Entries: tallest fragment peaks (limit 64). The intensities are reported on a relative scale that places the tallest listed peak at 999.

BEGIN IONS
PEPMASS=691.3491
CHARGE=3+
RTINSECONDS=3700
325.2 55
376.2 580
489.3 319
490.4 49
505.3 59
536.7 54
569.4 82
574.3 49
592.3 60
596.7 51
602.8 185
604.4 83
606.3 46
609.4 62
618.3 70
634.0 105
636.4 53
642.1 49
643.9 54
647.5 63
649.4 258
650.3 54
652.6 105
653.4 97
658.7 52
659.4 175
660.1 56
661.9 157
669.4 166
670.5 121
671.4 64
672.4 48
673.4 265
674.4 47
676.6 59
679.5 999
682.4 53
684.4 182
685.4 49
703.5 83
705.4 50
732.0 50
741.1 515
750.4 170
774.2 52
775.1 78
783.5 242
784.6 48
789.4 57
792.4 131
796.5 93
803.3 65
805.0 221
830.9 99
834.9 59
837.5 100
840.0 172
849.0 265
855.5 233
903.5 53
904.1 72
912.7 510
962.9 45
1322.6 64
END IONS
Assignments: y1 at 376.2; y2 at 489.3; y3 at 649.4; y3²⁺ at 325.2; y4 at 750.4; y5 at 837.5; y7²⁺ at 569.4; y8²⁺ at 634.0; y9²⁺ at 684.4; y10²⁺ at 741.1; y11²⁺ at 805.0; y12²⁺ at 855.5; y13²⁺ at 912.7; b5 at 592.3; b6 at 705.4; b9²⁺ at 536.7; b10²⁺ at 618.3; b11 at 1322.6; b11²⁺ at 661.9; b13²⁺ at 792.4; b14²⁺ at 849.0; y10-H2O²⁺ at 732.0; y13-H2O²⁺ at 903.5; b5-H2O at 574.3; b7-NH3 at 789.4; b12-H2O²⁺ at 703.5; b13-H2O²⁺ at 783.5; b14-H2O²⁺ at 840.0; y2 13C at 490.4; y3 13C at 650.3
Plausible peptides:
  FTNTQITEHYSTC(cam)IK(tmt) [near certain]
Molecular formula: C88[13C]4H143N22[15N]O29S | Theoretical neutral mass: 2071.0247 Da | Share of listed intensity explained: 58% | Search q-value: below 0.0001 | Source protein: Condensin complex subunit 2 (NCAPH, Q15003) | Organism: Homo sapiens | Measured neutral mass: 2071.025 Da | Residues whose order the peaks leave open: F1-T2

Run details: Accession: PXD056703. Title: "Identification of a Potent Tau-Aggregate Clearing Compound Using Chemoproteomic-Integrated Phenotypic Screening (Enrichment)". The origin of the sample is Homo sapiens. The digestion used trypsin. MS2 spectra: CID, acquired on Orbitrap Fusion Lumos. MS2 resolution: low (0.5 m/z tolerance).